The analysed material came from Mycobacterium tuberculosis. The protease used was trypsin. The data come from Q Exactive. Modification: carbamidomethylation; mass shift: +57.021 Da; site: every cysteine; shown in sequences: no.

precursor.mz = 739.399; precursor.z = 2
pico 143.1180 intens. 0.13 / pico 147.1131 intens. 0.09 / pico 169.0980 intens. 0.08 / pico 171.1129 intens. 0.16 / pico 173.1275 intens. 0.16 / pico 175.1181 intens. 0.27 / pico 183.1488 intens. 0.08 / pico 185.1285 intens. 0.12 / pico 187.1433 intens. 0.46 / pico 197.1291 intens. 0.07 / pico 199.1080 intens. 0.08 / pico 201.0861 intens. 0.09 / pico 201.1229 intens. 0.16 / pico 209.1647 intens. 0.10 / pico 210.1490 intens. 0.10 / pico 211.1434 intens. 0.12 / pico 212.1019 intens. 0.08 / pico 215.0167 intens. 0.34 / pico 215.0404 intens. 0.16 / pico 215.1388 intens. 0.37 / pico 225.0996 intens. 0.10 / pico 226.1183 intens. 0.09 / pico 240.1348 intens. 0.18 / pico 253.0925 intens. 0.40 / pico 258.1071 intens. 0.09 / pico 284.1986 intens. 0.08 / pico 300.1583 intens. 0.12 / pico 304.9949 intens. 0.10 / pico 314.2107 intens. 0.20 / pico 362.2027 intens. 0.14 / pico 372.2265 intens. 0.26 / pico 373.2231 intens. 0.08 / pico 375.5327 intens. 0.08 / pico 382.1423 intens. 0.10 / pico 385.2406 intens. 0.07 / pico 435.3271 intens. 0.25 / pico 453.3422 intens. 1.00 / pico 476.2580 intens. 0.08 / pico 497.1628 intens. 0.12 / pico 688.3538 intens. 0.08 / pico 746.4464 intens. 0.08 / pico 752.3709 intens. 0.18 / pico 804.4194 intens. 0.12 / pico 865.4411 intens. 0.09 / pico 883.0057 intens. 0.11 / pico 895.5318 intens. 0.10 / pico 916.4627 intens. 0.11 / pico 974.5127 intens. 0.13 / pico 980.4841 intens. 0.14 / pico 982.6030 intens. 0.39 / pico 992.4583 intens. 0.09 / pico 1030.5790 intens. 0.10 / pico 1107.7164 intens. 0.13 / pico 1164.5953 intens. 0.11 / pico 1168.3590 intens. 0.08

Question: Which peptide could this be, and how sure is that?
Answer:
1. TIVALDLGSM(ox)VAGSK (99%)

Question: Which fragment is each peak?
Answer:
147.1131  y1
187.1433  a2
197.1291  b2-18
215.1388  b2
284.1986  int(IVA)
300.1583  int(ALD)
314.2107  b3
362.2027  y4
385.2406  b4
752.3709  y8
865.4411  y9
980.4841  y10
1164.5953  y12